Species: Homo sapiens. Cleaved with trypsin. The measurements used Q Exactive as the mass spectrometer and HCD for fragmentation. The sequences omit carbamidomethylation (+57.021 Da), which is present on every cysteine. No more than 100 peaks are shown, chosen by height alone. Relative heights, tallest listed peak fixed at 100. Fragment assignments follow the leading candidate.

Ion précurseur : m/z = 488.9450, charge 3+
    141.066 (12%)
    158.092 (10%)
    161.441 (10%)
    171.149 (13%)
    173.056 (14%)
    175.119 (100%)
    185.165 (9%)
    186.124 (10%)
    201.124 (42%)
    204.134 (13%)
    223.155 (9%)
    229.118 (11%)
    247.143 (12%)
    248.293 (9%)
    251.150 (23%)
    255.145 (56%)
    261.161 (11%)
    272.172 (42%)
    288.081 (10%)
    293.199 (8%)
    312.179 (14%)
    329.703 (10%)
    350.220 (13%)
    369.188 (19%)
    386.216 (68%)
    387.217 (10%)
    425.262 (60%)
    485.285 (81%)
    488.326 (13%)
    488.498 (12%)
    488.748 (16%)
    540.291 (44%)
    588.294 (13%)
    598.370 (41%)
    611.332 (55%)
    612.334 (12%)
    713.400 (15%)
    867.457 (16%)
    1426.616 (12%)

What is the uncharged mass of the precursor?
1463.813 Da; that is (m/z − 1.00728) times 3.

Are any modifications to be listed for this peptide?
Negative.

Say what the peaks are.
175.119 = y1 +R; 272.172 = y2 +P; 386.216 = y3 +N; 485.285 = y4 +V; 598.370 = y5 +L; 713.400 = y6 +D; 867.457 = b7; 158.092 = y1-17; 255.145 = y2-17; 369.188 = y3-17; 201.124 = DL-28 internal; 229.118 = DL internal; 261.161 = LF internal; 387.217 = y3+i

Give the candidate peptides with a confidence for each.
KVLFYTDLVNPR (near certain, 99%)

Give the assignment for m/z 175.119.
m/z 175.119 is due to y1, that is, the last residue (R), charge 1+.

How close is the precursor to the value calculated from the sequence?
The mass error is -0.3 ppm, as the calculated m/z is 488.9452.